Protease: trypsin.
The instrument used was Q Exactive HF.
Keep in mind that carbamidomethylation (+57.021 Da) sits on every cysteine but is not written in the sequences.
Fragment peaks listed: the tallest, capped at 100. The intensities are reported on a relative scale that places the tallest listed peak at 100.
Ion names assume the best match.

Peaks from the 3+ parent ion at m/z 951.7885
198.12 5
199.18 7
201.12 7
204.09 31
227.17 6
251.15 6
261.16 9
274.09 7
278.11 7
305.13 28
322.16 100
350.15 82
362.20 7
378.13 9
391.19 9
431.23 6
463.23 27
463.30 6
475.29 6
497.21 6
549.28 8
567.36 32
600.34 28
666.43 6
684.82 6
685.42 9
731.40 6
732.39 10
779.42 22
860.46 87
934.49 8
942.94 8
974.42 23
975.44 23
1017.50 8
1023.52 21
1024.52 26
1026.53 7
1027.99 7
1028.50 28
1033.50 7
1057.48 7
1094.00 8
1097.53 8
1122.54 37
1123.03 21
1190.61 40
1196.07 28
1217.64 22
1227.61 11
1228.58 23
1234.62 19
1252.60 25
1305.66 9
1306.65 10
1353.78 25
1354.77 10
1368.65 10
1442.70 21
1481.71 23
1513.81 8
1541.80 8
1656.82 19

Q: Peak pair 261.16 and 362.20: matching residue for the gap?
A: Between the peaks lies a gap of 101.04, matching threonine (T), for which the residue mass is 101.05.

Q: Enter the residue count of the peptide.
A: Residue count: 25.

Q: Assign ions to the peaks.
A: 261.16 (y_2), 322.16 (a_2), 350.15 (b_2), 362.20 (y_3), 463.23 (b_3), 475.29 (y_4), 732.39 (y_7), 1028.50 (y_19++), 1094.00 (y_20++), 1122.54 (y_21++), 1196.07 (y_22++), 1234.62 (y_11), 1252.60 (y_23++), 1305.66 (y_12), 1306.65 (y_12 13C), 1442.70 (y_13), 1541.80 (y_14), 1656.82 (y_15)

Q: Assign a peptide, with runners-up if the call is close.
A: WYLFGMGNEVDVHAAFFHGQ(+0.98)ALTNK [good, 90%]

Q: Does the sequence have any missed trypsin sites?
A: None.

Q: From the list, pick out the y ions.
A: y2, y3, y4, y7, y11, y12, y13, y14, y15, y19, y20, y21, y22 and y23.